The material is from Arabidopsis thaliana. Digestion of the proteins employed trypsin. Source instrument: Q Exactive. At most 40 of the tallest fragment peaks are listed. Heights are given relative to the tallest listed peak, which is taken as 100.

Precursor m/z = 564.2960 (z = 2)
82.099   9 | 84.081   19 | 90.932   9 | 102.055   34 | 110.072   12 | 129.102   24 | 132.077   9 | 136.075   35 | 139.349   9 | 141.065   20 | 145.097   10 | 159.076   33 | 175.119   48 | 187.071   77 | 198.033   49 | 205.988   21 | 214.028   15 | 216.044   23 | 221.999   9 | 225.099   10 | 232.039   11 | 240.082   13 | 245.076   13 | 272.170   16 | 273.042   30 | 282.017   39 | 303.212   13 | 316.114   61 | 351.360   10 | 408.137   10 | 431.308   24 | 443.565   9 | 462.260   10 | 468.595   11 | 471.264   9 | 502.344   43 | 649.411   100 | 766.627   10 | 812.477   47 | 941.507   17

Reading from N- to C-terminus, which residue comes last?
Arginine (R).

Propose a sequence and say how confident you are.
#1 ADEYFAKKR - 0.99

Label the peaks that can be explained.
y1 at 175.119, y2 at 303.212, y3 at 431.308, y4 at 502.344, y5 at 649.411, y6 at 812.477, y7 at 941.507, y7²⁺ at 471.264, b2 at 187.071, b3 at 316.114, y7-H2O²⁺ at 462.260, a2 at 159.076, internal DE at 245.076, internal DEY at 408.137, immonium K-NH3 at 84.081, immonium E at 102.055, immonium Y at 136.075

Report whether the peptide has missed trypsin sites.
Total missed: 2 (after K7 and K8).

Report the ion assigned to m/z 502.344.
Peak at m/z 502.344, assigned y4: the last 4 residues (AKKR), charge 1+.